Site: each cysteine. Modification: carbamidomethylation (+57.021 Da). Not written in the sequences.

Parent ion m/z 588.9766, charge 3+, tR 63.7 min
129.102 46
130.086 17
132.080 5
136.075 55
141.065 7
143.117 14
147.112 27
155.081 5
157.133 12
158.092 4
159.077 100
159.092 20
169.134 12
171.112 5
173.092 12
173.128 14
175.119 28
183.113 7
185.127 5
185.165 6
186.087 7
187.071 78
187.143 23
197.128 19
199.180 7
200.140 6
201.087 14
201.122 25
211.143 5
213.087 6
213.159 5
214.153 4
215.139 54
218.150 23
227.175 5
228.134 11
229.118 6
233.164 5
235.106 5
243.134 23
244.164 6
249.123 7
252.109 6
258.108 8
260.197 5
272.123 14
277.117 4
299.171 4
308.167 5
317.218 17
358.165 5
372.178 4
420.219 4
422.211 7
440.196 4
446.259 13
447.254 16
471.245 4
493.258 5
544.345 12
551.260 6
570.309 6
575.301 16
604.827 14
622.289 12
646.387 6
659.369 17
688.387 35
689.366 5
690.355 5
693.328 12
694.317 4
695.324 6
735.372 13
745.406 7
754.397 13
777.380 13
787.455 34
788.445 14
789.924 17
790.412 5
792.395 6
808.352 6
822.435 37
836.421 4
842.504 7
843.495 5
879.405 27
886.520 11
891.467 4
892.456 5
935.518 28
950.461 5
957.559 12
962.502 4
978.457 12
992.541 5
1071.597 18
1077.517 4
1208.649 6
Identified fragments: 159.077 -> a2, 187.071 -> b2, 215.139 -> LE-CO internal, 129.102 -> y1-H2O, 688.387 -> y6, 787.455 -> y7, 147.112 -> y1, 879.405 -> b9, 201.122 -> y2-NH3, 218.150 -> y2, 243.134 -> LE internal, 1071.597 -> y10, 789.924 -> y15++, 317.218 -> y3, 130.086 -> y1-NH3, 575.301 -> y5, 272.123 -> AAE internal, 201.087 -> AE internal, 604.827 -> y11++, 143.117 -> AV-CO internal, 446.259 -> y4, 754.397 -> y14++, 957.559 -> y9, 978.457 -> b10, 173.092 -> AE-CO internal, 886.520 -> y8, 258.108 -> b3, 186.087 -> NA internal, 422.211 -> AVHN internal, 745.406 -> y14-H2O++, 252.109 -> HN internal, 185.165 -> VL-CO internal, 200.140 -> y2-H2O, 808.352 -> b8, 229.118 -> EV internal, 1208.649 -> y11, 213.159 -> VL internal, 950.461 -> a10, 171.112 -> AV internal, 158.092 -> NA-CO internal, 471.245 -> VLEE internal, 1077.517 -> b11, 694.317 -> b7, 440.196 -> b9++
Possible peptides: {"DAAEAVHNAVVLEEVAK": 0.99}
Chemical formula: C76H125N21O27 | Calculated mass: 1763.9054 Da | Error: +1.5 ppm | Matched intensity: 58% | Cleavages seen: 13 of 16 | Observed mass: 1763.908 Da | Residues the ladder does not order: D1-A2, E4-V6

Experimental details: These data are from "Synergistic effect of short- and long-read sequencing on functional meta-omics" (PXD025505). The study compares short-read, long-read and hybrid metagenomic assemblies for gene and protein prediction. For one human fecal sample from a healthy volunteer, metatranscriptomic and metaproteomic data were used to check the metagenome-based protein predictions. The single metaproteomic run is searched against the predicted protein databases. Recorded for this sample: organism: human gut metagenome; material: feces; clinical group: healthy; extract: protein fraction from sequential DNA/RNA/protein extraction, in-gel tryptic digest. Proteins were digested with trypsin. MS instrument: Q Exactive HF.